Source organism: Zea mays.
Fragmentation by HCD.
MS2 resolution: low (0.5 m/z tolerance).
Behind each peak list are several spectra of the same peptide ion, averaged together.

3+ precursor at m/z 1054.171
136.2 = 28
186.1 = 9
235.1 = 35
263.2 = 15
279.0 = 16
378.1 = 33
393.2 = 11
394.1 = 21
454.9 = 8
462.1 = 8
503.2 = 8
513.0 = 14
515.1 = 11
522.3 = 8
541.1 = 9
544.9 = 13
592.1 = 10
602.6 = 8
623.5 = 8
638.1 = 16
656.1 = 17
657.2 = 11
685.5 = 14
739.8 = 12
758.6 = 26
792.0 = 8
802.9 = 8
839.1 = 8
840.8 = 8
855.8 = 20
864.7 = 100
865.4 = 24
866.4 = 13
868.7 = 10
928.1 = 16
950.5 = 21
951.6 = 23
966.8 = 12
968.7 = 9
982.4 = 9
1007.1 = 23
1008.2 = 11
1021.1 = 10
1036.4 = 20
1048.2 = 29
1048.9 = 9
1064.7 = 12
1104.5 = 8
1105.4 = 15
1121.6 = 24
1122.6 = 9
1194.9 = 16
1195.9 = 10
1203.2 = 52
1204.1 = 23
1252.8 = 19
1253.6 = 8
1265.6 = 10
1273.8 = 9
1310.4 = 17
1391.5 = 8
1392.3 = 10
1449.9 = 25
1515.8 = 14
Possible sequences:
#1 VYDYDVYN[Deamidated]DLGDPDKNPAHQRPVLGGNK (high)
PTMs: deamidation on N8
Chemical formula: C139H206N38O47
Monoisotopic mass: 3159.4898 Da
Share of listed intensity explained: 49%
Cleavages seen: 12 of 27
Stretches of unproven order: V1-Y2, Y7-N8, L10-D12, P13-D14, K15-N16, P17-A18, Q20-K28
Peak annotations:
  136.2 Imm-Y
  235.1 a(2)
  263.2 b(2)
  378.1 b(3)
  541.1 b(4)
  656.1 b(5)
  758.6 y(14) 2+
  802.9 y(22) 3+
  864.7 y(16) 2+
  950.5 y(18) 2+ or y(9)-H2O
  951.6 y(9)-NH3
  968.7 y(9)
  1007.1 y(19) 2+
  1048.2 precursor-H2O 3+
  1064.7 y(20) 2+
  1105.4 y(10)
  1203.2 y(22) 2+
  1273.8 y(12)
  1392.3 y(25) 2+
  1449.9 y(26) 2+
  1515.8 y(14)